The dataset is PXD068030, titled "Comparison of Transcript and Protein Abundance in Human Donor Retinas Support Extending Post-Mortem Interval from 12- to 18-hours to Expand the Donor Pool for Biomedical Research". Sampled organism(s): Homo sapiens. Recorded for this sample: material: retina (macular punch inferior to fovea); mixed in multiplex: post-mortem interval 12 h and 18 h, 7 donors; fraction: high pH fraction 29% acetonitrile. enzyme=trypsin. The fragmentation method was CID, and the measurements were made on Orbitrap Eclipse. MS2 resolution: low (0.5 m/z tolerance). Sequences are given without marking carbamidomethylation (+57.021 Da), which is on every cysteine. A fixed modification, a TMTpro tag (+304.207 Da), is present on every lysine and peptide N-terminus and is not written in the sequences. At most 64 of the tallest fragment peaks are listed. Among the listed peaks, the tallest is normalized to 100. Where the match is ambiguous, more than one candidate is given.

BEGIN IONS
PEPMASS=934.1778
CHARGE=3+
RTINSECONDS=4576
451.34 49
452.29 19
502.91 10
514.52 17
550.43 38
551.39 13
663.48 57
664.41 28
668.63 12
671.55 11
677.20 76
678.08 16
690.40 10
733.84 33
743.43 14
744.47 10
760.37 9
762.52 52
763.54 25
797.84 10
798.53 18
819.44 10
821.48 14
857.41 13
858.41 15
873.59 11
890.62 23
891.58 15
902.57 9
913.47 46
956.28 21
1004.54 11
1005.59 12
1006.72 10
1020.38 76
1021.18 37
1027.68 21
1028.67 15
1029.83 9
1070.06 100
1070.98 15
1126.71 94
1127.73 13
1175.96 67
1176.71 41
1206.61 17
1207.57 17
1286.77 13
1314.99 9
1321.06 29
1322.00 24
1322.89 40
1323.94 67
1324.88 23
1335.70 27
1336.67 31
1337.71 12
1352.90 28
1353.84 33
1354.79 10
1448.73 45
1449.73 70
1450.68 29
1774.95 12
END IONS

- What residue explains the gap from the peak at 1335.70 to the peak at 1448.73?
  Measured gap 113.03 versus residue mass 113.08: a match to leucine or isoleucine (L/I).

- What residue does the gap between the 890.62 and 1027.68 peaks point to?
  Here the gap is 137.06, a match for histidine (H) with its residue mass of 137.06.

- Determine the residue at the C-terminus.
  Lysine, written K.

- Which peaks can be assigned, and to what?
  {"451.34": "y1+ +K", "550.43": "y2+ +V", "663.48": "y3+ +L", "762.52": "y4+ +V", "890.62": "y5+ +Q", "1027.68": "y6+ +H", "514.52": "y6++", "1352.90": "y9+ +PVE", "677.20": "y9++", "733.84": "y10++ +I", "797.84": "y11++ +E", "743.43": "b3+ +FYQ", "857.41": "b4+ +N", "1004.54": "b5+ +F", "502.91": "b5++", "1206.61": "b7+ +SD", "1335.70": "b8+ +E", "1448.73": "b9+ +I", "956.28": "b13++", "1020.38": "b14++ +Q", "1175.96": "b17++ +VLV", "873.59": "y5-NH3+", "551.39": "y2+ isotope", "664.41": "y3+ isotope", "763.54": "y4+ isotope", "891.58": "y5+ isotope", "1028.67": "y6+ isotope"}

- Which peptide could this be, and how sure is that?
  FYQNFSDEIPVEHQVLVK (confidence 99%)

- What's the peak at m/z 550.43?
  The peak at m/z 550.43 is the ion y2+, which here means the last 2 residues (VK), charge 1+.

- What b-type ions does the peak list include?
  b3, b4, b5, b7, b8, b9, b13, b14 and b17.